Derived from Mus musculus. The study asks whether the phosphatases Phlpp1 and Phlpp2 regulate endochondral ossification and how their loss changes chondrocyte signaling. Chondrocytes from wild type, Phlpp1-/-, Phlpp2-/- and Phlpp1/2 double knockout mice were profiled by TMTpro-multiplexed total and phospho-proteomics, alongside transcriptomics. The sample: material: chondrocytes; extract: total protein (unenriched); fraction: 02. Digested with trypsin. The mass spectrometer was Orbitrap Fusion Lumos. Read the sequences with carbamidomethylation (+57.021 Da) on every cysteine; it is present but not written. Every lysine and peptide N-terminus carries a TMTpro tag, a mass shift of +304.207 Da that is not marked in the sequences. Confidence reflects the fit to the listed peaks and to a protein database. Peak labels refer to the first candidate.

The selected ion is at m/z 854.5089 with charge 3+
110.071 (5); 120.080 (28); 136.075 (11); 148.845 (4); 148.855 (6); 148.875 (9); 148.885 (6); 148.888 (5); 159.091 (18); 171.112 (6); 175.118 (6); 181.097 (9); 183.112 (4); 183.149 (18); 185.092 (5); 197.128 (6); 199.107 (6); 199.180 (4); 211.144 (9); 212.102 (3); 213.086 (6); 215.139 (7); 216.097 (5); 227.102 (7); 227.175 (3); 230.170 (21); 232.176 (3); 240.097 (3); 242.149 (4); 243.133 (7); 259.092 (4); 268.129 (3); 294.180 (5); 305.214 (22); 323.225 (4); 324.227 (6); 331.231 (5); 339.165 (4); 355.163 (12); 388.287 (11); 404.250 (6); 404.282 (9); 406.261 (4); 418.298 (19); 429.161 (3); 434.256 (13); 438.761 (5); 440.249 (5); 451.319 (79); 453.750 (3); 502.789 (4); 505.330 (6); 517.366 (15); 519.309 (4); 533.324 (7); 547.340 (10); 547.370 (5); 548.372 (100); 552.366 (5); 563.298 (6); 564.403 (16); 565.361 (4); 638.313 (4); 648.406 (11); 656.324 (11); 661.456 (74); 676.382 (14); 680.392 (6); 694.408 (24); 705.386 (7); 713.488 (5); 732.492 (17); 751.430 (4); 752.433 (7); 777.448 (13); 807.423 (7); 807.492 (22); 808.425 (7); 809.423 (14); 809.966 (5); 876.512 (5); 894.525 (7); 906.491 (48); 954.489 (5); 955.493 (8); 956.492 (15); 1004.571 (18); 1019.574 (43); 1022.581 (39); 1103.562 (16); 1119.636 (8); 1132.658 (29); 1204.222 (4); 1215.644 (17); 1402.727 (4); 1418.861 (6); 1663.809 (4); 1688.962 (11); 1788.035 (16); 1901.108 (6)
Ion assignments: 305.214 is whole tag, 324.227 is internal LLP, 331.231 is y3++, 418.298 is b1, 440.249 is internal PTLQ, 451.319 is y1, 517.366 is b2, 548.372 is y2, 648.406 is b3, 656.324 is internal PTLQTD, 661.456 is y3, 777.448 is b4, 906.491 is b5, 1019.574 is b6, 1132.658 is b7
First choice: LVMEELLPTLQTDLLPK (prob. 0.99)
Mass error: +0.1 ppm
Matched intensity: 40%
Cleavages seen: 10 of 16
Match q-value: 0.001
Source protein: Protein Niban 1 (Niban1, Q3UW53)
Taxon: Mus musculus
Precursor neutral mass: 2560.505 Da